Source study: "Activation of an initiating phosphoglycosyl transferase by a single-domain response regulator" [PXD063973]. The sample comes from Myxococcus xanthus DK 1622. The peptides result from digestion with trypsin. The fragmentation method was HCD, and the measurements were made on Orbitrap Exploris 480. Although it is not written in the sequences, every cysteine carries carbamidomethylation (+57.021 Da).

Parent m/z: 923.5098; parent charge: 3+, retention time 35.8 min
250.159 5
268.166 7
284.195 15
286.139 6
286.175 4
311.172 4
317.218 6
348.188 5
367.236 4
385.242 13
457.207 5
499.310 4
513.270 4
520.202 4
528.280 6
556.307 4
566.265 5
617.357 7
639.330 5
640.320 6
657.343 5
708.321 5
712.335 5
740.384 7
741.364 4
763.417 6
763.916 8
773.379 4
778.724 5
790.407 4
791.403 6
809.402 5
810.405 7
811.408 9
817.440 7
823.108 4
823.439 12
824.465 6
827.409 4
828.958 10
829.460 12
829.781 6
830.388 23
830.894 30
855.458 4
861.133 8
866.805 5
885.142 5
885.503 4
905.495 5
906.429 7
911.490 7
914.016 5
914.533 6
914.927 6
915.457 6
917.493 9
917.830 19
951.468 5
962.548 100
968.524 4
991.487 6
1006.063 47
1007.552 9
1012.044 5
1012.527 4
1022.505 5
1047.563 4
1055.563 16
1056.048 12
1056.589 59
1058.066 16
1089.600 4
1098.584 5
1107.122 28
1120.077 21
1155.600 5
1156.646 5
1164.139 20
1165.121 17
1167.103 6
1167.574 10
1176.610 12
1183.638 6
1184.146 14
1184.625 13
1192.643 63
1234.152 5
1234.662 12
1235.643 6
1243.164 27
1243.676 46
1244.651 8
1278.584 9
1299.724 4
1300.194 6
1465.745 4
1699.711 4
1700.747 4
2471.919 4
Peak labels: 617.357 (y5); 828.958 (y15²⁺); 885.503 (y16²⁺ +I); 914.016 (y17²⁺ +G); 962.548 (y18²⁺ +P); 1006.063 (y19²⁺ +S); 1056.589 (y20²⁺ +T); 1107.122 (y21²⁺ +T); 1164.139 (y22²⁺ +N); 1192.643 (y23²⁺ +G); 1243.164 (y24²⁺ +T); 1299.724 (y25²⁺ +L); 866.805 (y25³⁺); 284.195 (b3 +VAL); 385.242 (b4 +T); 556.307 (b6 +GN); 1184.625 (b24²⁺); 905.495 (y17-NH3²⁺); 1047.563 (y20-H2O²⁺); 1098.584 (y21-NH3²⁺); 1155.600 (y22-NH3²⁺); 1183.638 (y23-H2O²⁺); 1184.146 (y23-NH3²⁺); 1234.152 (y24-H2O²⁺); 1234.662 (y24-NH3²⁺); 367.236 (b4-H2O); 640.320 (b7-NH3); 740.384 (b8-H2O); 741.364 (b8-NH3); 917.493 (p-H2O³⁺); 917.830 (p-NH3³⁺); 268.166 (internal-PGI); 286.139 (internal-TSP); 286.175 (internal-ALT); 829.460 (y15²⁺ isotope); 1243.676 (y24²⁺ isotope)
Peptide candidates:
#1 VALTGNTTSPGIGETLVLVGRDESLLR | 99%
Modifications: none
Molecular formula: C119H206N34O41
Calculated mass: 2767.5080 Da
Intensity explained: 57%
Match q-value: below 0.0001
Source protein: Glutamate--tRNA ligase (gltX, Q1D8Y1)
Measured neutral mass: 2767.508 Da
Residues the ladder does not order: V1-A2, G13-D22, E23-S24, L25-R27